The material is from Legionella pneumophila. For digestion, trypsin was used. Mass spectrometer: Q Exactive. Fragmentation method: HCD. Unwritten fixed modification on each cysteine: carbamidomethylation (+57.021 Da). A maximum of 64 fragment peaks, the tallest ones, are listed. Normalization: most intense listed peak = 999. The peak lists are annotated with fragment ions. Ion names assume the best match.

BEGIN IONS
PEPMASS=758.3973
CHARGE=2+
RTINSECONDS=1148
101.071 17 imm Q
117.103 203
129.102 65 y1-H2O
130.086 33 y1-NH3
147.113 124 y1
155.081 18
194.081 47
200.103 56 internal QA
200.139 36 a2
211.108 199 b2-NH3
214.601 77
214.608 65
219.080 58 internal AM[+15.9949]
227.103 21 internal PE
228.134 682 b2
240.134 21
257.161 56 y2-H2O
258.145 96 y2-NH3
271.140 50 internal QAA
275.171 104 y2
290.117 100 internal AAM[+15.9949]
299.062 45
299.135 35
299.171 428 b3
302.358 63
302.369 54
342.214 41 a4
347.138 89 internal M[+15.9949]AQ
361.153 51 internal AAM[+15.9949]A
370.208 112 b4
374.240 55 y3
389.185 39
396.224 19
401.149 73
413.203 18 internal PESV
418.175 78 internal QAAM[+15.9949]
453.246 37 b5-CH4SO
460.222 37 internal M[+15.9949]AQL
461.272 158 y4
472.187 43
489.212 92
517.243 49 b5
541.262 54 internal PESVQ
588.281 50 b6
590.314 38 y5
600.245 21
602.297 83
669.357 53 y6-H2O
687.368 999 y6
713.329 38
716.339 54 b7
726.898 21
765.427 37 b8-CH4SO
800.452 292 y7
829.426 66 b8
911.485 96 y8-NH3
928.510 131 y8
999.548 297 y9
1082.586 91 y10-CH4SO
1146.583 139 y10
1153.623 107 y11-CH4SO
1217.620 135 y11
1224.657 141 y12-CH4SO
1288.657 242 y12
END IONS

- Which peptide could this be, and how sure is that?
  VQAAM[+15.9949]AQLPESVQK
Conf.: confident